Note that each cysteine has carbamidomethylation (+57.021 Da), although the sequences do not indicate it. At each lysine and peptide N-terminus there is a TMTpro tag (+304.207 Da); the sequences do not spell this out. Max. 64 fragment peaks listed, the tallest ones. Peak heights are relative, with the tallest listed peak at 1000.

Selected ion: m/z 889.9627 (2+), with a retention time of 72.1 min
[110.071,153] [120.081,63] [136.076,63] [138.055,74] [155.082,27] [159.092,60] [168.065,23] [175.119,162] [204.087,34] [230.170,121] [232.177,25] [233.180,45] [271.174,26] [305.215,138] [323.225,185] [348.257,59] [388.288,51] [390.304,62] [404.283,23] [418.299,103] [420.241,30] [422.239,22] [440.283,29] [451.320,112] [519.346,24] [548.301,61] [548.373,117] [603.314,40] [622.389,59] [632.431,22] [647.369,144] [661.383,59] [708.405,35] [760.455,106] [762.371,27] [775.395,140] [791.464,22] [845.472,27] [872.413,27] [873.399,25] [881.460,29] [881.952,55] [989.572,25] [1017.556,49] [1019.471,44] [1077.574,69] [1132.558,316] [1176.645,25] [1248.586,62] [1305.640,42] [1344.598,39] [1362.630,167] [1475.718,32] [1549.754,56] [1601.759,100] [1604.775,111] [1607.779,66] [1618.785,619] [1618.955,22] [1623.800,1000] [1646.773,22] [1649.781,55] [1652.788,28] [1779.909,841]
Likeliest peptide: INDLEQCQWIR
Assignment confidence: firm, 99%
Calculated monoisotopic mass: 1777.9106 Da
Error: +0.1 ppm
Matched intensity: 21%
Bond coverage: 6 of 10
Peptide ends: one end was not made by the enzyme
Matched peaks:
* 1132.56 = y8
* 175.12 = y1
* 647.37 = b3
* 305.22 = intact tag
* 760.46 = b4
* 418.30 = b1
* 390.30 = a1
* 159.09 = imm W
* 1017.56 = b6
* 1019.47 = y7
* 1305.64 = b8
* 1344.60 = y10-NH3
* 762.37 = y5
* 271.17 = y2-NH3
* 873.40 = y6-NH3

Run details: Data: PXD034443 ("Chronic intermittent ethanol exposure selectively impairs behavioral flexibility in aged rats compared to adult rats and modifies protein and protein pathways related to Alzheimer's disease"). Species sampled: Rattus norvegicus. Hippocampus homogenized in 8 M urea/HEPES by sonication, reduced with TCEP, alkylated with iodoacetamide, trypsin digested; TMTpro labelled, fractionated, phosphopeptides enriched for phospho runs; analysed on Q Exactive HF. Experimental condition: material: hippocampus; time: young adult (8 weeks old at start); tmt mix: ethanol gavage and water gavage rats; fraction: 23. Enzyme used for proteolysis: trypsin. Instrument for these spectra: Q Exactive HF.